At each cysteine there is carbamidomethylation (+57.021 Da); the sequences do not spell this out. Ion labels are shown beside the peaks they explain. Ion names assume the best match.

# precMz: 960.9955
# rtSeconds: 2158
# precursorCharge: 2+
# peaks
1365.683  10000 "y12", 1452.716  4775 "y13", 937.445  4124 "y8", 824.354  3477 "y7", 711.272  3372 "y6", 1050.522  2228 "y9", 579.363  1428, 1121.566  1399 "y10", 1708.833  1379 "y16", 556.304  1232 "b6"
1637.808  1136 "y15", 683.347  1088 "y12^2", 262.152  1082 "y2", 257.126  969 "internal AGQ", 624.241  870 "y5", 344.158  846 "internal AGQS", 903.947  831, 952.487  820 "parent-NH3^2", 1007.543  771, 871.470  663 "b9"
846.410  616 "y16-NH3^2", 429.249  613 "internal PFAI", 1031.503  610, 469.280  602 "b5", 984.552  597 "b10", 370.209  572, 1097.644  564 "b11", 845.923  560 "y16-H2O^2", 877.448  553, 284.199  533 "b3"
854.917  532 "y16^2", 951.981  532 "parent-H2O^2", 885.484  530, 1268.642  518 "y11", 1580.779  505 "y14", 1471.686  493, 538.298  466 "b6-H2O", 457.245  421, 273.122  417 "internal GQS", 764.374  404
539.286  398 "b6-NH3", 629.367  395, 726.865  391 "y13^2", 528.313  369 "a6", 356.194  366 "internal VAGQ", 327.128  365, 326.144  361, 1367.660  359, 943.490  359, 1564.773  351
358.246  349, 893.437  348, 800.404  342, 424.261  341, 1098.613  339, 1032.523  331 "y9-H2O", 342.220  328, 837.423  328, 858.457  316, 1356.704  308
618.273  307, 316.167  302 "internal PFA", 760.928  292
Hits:
1. LVAGQSPFAIILSCSDSR 0.99
PTMs: only the fixed ones | Chemical formula: C83H137N23O27S | Calculated mass: 1919.9775 Da | Error: -0.5 ppm | Explained intensity: 80% | Bond coverage: 13 of 17 | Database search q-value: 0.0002 | Order not fixed by the main ion series: L1-V2, C14-D16, S17-R18

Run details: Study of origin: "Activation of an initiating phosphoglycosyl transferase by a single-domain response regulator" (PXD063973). Sample: Myxococcus xanthus DK 1622. The protein sample was treated with trypsin for digestion. Spectra from Orbitrap Exploris 480, fragmentation method HCD.